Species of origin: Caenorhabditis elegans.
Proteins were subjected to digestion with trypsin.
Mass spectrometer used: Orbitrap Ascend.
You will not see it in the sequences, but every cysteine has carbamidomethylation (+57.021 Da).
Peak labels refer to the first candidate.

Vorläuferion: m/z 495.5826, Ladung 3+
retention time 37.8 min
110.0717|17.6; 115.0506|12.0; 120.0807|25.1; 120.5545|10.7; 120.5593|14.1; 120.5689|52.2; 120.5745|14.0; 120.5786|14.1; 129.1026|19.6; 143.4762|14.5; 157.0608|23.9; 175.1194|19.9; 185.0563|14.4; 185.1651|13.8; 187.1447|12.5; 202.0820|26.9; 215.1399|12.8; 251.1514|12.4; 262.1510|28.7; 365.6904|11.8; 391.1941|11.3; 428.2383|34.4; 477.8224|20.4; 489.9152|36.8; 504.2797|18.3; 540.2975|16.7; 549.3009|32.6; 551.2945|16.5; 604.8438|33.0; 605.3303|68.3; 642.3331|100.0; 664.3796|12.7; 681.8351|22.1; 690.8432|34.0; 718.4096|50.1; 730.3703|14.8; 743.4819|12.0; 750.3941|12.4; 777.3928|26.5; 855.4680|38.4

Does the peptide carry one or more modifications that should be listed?
No, none.

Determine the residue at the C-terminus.
Arginine, symbol R.

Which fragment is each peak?
175.1194,y1
262.1510,y2
391.1941,y3
504.2797,y4
605.3303,y5
718.4096,y6
855.4680,y7
428.2383,y7++
549.3009,y9++
642.3331,y11++
202.0820,b2
540.2975,y9-H2O++
690.8432,y12-NH3++
185.0563,b2-NH3
187.1447,int. LT-CO
215.1399,int. LT
251.1514,int. IH
110.0717,H immonium

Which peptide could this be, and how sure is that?
SNGEEIHLTLESR
Estimated confidence: secure, 99%